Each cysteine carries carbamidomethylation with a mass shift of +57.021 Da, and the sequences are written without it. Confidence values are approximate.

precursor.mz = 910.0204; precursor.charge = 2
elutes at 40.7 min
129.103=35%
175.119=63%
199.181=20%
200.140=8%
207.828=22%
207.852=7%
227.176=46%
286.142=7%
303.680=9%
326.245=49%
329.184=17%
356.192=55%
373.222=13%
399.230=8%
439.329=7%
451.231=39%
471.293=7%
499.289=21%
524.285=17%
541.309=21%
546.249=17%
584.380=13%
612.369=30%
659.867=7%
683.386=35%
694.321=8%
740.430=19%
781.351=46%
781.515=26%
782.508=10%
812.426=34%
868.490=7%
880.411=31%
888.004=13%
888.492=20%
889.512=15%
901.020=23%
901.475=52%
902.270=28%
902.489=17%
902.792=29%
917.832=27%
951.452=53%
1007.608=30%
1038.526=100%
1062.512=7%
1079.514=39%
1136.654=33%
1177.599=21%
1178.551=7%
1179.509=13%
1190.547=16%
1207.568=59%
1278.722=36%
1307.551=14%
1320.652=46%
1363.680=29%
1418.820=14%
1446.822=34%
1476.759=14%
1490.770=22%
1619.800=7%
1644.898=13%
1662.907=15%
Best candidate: LLVIWRPEETAPAPAR
Confidence in the match: high, 90%
Formula: C84H135N23O22; Error: +6.1 ppm; Share of listed intensity explained: 33%; Cleavages seen: 7 of 15; Protein: RNA-binding protein (WK67_09715, A0AAU8UFM3); Location: 84-99; Neutral mass: 1818.026 Da
Peak assignments:
129.103=35% (unassigned)
175.119=63% (y1)
199.181=20% (a2)
200.140=8% (unassigned)
207.828=22% (unassigned)
207.852=7% (unassigned)
227.176=46% (b2)
286.142=7% (unassigned)
303.680=9% (unassigned)
326.245=49% (b3)
329.184=17% (unassigned)
356.192=55% (unassigned)
373.222=13% (unassigned)
399.230=8% (unassigned)
439.329=7% (b4)
451.231=39% (unassigned)
471.293=7% (unassigned)
499.289=21% (unassigned)
524.285=17% (unassigned)
541.309=21% (unassigned)
546.249=17% (unassigned)
584.380=13% (unassigned)
612.369=30% (unassigned)
659.867=7% (unassigned)
683.386=35% (y7)
694.321=8% (unassigned)
740.430=19% (unassigned)
781.351=46% (unassigned)
781.515=26% (b6)
782.508=10% (unassigned)
812.426=34% (y8)
868.490=7% (unassigned)
880.411=31% (unassigned)
888.004=13% (unassigned)
888.492=20% (unassigned)
889.512=15% (unassigned)
901.020=23% (precursor-H2O^2)
901.475=52% (unassigned)
902.270=28% (unassigned)
902.489=17% (unassigned)
902.792=29% (unassigned)
917.832=27% (unassigned)
951.452=53% (unassigned)
1007.608=30% (b8)
1038.526=100% (y10)
1062.512=7% (unassigned)
1079.514=39% (unassigned)
1136.654=33% (b9)
1177.599=21% (y11-NH3)
1178.551=7% (unassigned)
1179.509=13% (unassigned)
1190.547=16% (unassigned)
1207.568=59% (unassigned)
1278.722=36% (unassigned)
1307.551=14% (unassigned)
1320.652=46% (unassigned)
1363.680=29% (y12-NH3)
1418.820=14% (unassigned)
1446.822=34% (unassigned)
1476.759=14% (y13-NH3)
1490.770=22% (unassigned)
1619.800=7% (unassigned)
1644.898=13% (unassigned)
1662.907=15% (unassigned)

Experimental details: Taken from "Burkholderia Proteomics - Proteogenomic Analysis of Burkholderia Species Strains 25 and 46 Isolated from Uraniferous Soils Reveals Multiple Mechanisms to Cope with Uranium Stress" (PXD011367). The sample comes from Burkholderia sp. H5.7(2011). Sample details: strain: SRS-46; genome: SAMN08567954; material: cells; treatment: uranyl nitrate; dose: 1000 µM uranium; time: 1 day; medium: 4 M medium with 0.04% yeast extract. Proteins were proteolysed with trypsin. MS/MS acquired on Q Exactive.